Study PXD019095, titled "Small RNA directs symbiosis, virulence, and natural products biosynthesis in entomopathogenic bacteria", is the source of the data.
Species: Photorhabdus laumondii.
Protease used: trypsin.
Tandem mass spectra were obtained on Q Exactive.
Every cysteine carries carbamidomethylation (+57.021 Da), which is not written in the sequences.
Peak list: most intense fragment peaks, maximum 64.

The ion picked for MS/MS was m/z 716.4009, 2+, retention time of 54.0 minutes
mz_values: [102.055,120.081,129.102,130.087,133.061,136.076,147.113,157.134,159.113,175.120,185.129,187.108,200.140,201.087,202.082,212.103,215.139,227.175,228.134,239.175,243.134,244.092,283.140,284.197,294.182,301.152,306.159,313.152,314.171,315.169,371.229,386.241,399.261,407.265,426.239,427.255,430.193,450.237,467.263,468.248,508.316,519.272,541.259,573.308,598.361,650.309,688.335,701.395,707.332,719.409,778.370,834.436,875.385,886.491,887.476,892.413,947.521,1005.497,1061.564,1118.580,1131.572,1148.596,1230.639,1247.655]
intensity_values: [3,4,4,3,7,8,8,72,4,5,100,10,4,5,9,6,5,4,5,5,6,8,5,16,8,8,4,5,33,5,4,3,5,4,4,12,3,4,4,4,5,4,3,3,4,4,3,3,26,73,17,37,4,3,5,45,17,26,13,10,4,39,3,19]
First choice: AIVSNIDPNTLFK
Confidence in the match: fairly high
Modified residues: none
Formula: C65H106N16O20
Error: +7.2 ppm
Backbone bonds with an ion: 10 of 12
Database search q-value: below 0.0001
Protein match: Phosphate acetyltransferase (GPY51_20055, A0A6L9JSC2)
Residues: 197-209
Taxon: Photorhabdus laumondii
Precursor neutral mass: 1430.787 Da
Order taken from the database: A1-I2, P8-N9
Ions assigned: 120.081 imm. F; 129.102 y1-H2O; 130.087 y1-NH3; 147.113 y1; 157.134 a2; 159.113 internal-VS-CO; 185.129 b2; 187.108 internal-VS; 200.140 internal-NI-CO; 202.082 internal-SN; 212.103 internal-PN; 215.139 internal-TL; 228.134 internal-NI; 283.140 internal-VSN-H2O; 284.197 b3; 294.182 y2; 301.152 internal-VSN; 313.152 internal-PNT; 315.169 internal-SNI; 371.229 b4; 407.265 y3; 426.239 internal-PNTL; 430.193 internal-SNID; 467.263 b5-H2O; 468.248 b5-NH3; 508.316 y4; 573.308 internal-PNTLF; 598.361 b6; 701.395 y6-H2O; 719.409 y6; 834.436 y7; 947.521 y8; 1061.564 y9; 1131.572 y10-NH3; 1148.596 y10; 1230.639 y11-NH3; 1247.655 y11